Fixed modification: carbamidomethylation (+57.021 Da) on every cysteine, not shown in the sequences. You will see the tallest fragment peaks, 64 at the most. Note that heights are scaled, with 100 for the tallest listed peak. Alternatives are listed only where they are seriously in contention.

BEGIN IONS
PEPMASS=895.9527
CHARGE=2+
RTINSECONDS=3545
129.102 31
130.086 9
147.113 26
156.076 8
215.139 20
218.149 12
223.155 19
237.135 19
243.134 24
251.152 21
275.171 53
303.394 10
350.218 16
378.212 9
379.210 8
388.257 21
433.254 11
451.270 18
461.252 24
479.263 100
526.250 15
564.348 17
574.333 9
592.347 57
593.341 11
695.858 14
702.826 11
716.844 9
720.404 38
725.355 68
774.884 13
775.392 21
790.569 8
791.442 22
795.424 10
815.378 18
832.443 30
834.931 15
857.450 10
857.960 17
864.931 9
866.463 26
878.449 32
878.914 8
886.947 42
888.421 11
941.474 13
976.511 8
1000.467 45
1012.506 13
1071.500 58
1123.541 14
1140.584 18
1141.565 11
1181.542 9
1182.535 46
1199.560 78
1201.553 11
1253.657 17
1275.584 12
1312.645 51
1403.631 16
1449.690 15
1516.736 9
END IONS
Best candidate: EVLPALENNKEQIQK plus a calcium ion in place of two protons (+37.947 Da), site not determined
Confidence in the match: 30%
Other possibilities: ELVPALENNKEQIQK and a calcium ion in place of two protons (+37.947 Da), position not fixed by the fragments (5%); other (65%)
Peaks accounted for, assuming the first:
129.102 → y1-H2O
130.086 → y1-NH3
147.113 → y1
275.171 → y2
388.257 → y3
716.844 → y12-NH3++
725.355 → y12++
866.463 → b8
886.947 → parent-H2O++
1275.584 → b11
1403.631 → b12
1449.690 → y12
1516.736 → b13

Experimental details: The sample under study is from Homo sapiens. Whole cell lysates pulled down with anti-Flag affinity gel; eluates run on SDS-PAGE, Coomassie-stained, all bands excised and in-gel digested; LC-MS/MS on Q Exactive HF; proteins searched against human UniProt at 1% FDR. The protein sample was treated with trypsin for digestion. The spectra come from Q Exactive HF, and fragmentation was by HCD.